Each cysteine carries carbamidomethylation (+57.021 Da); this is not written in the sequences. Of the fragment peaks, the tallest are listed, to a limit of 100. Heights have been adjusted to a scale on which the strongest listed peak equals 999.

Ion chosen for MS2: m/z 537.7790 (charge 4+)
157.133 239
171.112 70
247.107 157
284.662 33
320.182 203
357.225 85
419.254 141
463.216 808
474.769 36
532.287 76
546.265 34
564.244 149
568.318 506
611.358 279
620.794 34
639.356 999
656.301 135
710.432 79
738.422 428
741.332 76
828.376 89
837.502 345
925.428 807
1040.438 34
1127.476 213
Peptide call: RLSPNAVVAISDPSWENHR
Confidence: low
Not ruled out: RISPNAVVAISDPSWENHR (low)
Peak labels (first sequence): 639.356 -> b6, 463.216 -> y7++, 925.428 -> y7, 568.318 -> b5, 738.422 -> b7, 837.502 -> b8, 611.358 -> a6, 1127.476 -> y9, 320.182 -> b6++, 564.244 -> y9++, 419.254 -> b8++, 656.301 -> y11++, 828.376 -> y6, 357.225 -> b3, 710.432 -> a7, 741.332 -> y5, 171.112 -> internal AV, 1040.438 -> y8, 620.794 -> y10++, 284.662 -> b5++

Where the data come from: This one is from Pseudomonas putida KT2440. Sample details: strain: PaW85 (KT2440 isogenic); material: whole cells; genotype: wild type; medium: M9 glucose + casamino acids; time: mid-log phase. Digestion was done with trypsin. The data come from LTQ Orbitrap XL.